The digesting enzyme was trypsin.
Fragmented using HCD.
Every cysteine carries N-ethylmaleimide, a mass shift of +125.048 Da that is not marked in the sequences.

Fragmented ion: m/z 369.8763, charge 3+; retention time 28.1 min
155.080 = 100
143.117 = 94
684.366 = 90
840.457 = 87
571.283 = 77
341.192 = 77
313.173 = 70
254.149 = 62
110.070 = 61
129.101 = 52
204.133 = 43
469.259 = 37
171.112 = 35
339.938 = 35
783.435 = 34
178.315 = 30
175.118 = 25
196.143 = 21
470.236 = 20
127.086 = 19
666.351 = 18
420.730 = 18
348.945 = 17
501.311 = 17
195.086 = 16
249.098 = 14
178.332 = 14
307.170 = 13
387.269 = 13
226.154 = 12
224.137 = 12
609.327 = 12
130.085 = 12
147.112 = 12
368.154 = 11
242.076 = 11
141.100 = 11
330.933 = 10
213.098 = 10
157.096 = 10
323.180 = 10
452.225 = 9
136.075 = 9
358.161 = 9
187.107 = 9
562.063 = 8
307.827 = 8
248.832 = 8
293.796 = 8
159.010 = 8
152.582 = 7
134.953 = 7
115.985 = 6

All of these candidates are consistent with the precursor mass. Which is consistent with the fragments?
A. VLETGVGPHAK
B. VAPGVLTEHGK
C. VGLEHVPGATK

Option B. In terms of matched b and y ions, the counts are 1 for A, 11 for B and 2 for C.

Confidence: confident
Assigned peaks:
147.112: y1+
204.133: y2+
341.192: y3+
470.236: y4+
571.283: y5+
684.366: y6+
783.435: y7+
840.457: y8+
420.730: y8++
469.259: y9++
313.173: y9+++
171.112: b2+
129.101: y1-H2O+
130.085: y1-NH3+
187.107: y2-NH3+
323.180: y3-H2O+
452.225: y4-H2O+
666.351: y6-H2O+
143.117: a2+
127.086: int PG-CO
155.080: int PG
157.096: int GV
195.086: int HG
254.149: int PGV
368.154: int TEH
110.070: immonium H